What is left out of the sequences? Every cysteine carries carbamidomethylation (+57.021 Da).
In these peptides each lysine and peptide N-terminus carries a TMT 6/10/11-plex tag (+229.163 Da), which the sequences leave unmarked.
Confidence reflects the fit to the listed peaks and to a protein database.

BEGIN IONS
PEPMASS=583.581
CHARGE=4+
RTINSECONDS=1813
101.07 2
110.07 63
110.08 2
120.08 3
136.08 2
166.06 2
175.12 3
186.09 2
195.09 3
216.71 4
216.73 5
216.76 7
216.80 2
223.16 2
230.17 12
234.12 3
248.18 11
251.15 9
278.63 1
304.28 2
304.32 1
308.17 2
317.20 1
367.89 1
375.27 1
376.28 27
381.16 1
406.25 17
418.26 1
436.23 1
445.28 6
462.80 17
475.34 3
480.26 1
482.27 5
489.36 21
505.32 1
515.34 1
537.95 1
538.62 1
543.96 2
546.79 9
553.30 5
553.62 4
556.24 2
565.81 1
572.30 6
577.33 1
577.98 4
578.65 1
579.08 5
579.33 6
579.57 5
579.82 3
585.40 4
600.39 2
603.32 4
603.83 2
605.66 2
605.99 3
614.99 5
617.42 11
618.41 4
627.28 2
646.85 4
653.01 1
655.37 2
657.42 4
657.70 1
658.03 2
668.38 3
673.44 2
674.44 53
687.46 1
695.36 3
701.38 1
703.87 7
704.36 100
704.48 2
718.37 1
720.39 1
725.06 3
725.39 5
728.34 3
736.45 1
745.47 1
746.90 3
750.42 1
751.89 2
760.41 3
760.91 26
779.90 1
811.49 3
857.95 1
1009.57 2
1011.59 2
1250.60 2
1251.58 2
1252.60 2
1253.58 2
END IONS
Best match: SKCEELSDLHGQLK (very high, 99%)
Monoisotopic mass: 2330.2873 Da
Bonds covered: 10 of 13
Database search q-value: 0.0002
Protein match: Ribosome-binding protein 1 (Rrbp1, F1M853)
Taxon: Rattus norvegicus
Precursor neutral mass: 2330.295 Da
Ions assigned: {"Imm-Q": 101.07, "Imm-H": 110.07, "internal GQ": 186.09, "internal HG": 195.09, "internal LH-CO": 223.16, "cleaved tag": 230.17, "internal LH": 251.15, "internal LHG": 308.17, "b(1)": 317.20, "y(1)": 376.28, "y(5)²⁺": 406.25, "internal LHGQ": 436.23, "y(6)²⁺": 462.80, "b(4)²⁺": 482.27, "y(2)": 489.36, "b(5)²⁺": 546.79, "b(10)³⁺": 553.30, "b(11)³⁺": 572.30, "precursor-H2O⁴⁺": 579.08, "precursor-NH3⁴⁺": 579.33, "y(3)-NH3": 600.39, "b(12)³⁺": 614.99, "y(3)": 617.42, "b(7)²⁺": 646.85, "y(4)-NH3": 657.42, "y(4)": 674.44, "b(8)-H2O²⁺": 695.36, "b(8)²⁺": 704.36, "b(9)-H2O²⁺": 751.89, "b(9)²⁺": 760.91, "y(5)": 811.49, "b(11)²⁺": 857.95}

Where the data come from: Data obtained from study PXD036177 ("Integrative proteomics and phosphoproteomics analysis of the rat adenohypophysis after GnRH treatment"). Species of origin: Rattus norvegicus. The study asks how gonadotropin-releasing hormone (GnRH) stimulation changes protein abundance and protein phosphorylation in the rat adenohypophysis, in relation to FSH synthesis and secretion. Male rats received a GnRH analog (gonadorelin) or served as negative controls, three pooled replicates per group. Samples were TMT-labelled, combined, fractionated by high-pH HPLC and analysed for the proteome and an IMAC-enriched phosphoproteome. The sample: material: adenohypophysis; multiplexed conditions: negative control and GnRH (gonadorelin) treated. Protease for the digest: trypsin. These are HCD spectra acquired on Q Exactive HF.